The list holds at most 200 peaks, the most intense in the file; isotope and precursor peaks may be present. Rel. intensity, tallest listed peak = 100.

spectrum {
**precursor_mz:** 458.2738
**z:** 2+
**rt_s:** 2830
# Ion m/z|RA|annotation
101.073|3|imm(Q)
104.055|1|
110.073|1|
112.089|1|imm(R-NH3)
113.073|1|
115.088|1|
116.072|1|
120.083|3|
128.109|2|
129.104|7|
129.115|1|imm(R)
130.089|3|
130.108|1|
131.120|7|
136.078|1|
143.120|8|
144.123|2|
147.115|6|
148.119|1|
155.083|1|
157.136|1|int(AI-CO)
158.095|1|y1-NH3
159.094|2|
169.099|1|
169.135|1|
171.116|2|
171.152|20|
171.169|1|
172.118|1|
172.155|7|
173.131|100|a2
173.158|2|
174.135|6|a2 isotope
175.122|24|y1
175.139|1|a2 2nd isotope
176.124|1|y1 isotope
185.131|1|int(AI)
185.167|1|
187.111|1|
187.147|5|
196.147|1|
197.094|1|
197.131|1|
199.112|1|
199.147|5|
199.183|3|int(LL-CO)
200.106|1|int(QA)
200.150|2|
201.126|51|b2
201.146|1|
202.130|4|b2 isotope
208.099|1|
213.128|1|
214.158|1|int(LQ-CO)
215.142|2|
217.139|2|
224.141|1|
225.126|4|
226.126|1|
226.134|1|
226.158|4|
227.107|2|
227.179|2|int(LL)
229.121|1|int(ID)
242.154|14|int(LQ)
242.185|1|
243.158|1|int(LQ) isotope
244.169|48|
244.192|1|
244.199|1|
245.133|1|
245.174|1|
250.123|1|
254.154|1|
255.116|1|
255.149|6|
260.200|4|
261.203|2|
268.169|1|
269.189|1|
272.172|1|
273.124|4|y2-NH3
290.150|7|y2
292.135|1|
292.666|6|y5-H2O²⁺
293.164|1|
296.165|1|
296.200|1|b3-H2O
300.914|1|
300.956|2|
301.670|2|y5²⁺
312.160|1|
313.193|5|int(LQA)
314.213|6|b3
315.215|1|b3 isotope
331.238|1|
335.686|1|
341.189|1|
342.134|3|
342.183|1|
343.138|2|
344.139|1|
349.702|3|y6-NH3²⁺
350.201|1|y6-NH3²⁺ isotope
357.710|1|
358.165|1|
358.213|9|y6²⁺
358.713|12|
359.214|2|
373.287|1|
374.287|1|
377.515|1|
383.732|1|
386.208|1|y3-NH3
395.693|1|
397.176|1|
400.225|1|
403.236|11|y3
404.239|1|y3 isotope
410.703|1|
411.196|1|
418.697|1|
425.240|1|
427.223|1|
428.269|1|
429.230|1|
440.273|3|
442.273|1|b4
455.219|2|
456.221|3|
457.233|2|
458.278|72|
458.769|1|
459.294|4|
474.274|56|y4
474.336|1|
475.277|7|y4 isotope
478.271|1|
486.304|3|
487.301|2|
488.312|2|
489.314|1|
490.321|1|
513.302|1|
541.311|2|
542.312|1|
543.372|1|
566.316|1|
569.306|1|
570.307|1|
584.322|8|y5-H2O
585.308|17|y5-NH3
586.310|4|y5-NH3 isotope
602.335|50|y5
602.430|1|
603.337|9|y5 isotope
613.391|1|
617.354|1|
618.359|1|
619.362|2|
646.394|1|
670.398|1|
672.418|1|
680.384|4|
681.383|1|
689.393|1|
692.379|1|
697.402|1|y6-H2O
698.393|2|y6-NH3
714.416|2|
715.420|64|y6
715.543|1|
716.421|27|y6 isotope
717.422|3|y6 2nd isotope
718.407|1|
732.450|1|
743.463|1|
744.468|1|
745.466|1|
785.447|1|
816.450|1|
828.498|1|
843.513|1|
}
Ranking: {"SLLQAIDR": "99%"}
PTMs: none; Molecular formula: C39H70N12O13; Calculated mass: 914.5185 Da; Backbone bonds with an ion: 6 of 7; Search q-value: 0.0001

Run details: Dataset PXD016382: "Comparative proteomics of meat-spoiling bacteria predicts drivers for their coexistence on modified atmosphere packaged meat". Conditions of this sample: material: bacterial cells; medium: meat simulation medium; time: exponential growth phase. The protease used was trypsin. Spectra were recorded on Q Exactive HF-X using HCD fragmentation.